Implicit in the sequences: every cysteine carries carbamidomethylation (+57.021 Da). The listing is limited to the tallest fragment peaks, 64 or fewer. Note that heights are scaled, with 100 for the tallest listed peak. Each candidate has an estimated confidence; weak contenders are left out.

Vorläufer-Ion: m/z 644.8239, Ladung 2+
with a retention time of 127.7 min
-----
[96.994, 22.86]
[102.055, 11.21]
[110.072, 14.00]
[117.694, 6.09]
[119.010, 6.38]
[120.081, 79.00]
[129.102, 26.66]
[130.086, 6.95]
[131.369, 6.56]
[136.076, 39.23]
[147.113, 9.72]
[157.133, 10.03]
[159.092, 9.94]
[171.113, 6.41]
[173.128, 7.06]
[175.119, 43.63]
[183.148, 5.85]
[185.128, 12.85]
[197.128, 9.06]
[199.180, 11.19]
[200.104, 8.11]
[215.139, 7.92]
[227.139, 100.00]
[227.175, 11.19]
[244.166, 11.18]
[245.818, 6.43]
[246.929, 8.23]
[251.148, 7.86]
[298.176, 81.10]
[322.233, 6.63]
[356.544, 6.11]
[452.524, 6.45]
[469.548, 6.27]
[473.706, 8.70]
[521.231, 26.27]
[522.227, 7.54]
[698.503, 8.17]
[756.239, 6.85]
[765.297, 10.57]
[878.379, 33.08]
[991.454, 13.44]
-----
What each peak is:
imm. E 102.055
int. LA-CO 157.133
imm. W 159.092
y1+ 175.119
int. LA 185.128
int. LL-CO 199.180
b2+ 227.139
int. LL 227.175
b3+ 298.176
y3+ 521.231
y5+ 765.297
y6+ 878.379
Best candidate: (ac)-ALALLEDWCR
Confidence: confident
Elemental formula: C57H89N15O17S | Calculated mass: 1287.6282 Da | Intensity explained: 50% | Bonds covered: 6 of 9 | Species: Homo sapiens | Neutral mass: 1287.633 Da

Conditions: The sample was taken from Homo sapiens. Sample conditions: strain: UM-UC-3; material: cultured cells; genotype: HDAC5 overexpression (lentiviral); health: urothelial carcinoma; medium: DMEM GlutaMAX with 10% fetal calf serum. The proteins had been digested by trypsin. Instrument = Q Exactive; fragmentation = HCD.